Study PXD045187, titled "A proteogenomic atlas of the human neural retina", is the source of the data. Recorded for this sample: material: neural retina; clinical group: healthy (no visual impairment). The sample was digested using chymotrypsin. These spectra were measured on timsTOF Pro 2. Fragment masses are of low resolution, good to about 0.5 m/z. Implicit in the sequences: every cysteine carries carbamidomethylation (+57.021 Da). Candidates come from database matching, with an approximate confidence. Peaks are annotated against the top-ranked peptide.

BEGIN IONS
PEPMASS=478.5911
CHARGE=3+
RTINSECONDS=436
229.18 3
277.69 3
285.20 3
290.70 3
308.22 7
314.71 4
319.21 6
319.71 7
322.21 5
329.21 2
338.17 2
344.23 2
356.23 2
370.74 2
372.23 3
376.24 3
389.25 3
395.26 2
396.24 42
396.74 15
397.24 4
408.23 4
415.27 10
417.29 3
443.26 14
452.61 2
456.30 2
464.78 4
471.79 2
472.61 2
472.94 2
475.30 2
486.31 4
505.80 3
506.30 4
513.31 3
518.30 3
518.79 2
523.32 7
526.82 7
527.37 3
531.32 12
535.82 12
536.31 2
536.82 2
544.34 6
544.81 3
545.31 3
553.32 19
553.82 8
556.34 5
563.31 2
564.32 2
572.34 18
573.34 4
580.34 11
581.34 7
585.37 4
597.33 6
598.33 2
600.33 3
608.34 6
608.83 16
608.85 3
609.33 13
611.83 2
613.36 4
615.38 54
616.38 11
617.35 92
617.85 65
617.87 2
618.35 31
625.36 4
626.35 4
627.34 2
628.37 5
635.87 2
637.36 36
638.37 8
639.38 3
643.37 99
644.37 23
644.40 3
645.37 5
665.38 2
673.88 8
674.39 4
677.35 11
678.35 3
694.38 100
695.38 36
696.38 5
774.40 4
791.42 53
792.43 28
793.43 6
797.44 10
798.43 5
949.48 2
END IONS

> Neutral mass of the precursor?
The value is 1432.751 Da, the product of (m/z − 1.00728) and 3.

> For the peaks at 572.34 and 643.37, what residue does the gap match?
The observed gap, 71.03, agrees with the residue mass of alanine (A), 71.04.

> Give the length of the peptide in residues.
14 residues in total.

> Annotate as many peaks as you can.
338.17 (y2 +RY); 523.32 (y4 +GK); 580.34 (y5 +G); 637.36 (y6 +G); 694.38 (y7 +G); 791.42 (y8 +P); 396.24 (y8++); 949.48 (y10 +SA); 553.32 (y11++ +R); 617.35 (y12++ +Q); 673.88 (y13++ +I); 329.21 (b3 +SIQ); 572.34 (b5 +RS); 643.37 (b6 +A); 797.44 (b8 +PG); 677.35 (y7-NH3); 625.36 (b6-H2O); 615.38 (a6); 573.34 (b5 isotope); 638.37 (y6 isotope); 644.37 (b6 isotope); 678.35 (y7-NH3 isotope); 695.38 (y7 isotope); 792.43 (y8 isotope); 798.43 (b8 isotope)

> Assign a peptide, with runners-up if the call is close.
SIQRSAPGGGGKRY (0.99)

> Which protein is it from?
LIM and SH3 domain protein 1 (LASP1, Q14847), residues 194 to 207.

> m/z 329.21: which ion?
The identity of the m/z 329.21 peak is b3: the first 3 residues (SIQ), charge 1+.

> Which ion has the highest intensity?
The peak at m/z 694.38 is the ion y7, which here means the last 7 residues (GGGGKRY), charge 1+.

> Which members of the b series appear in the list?
b3, b5, b6 and b8.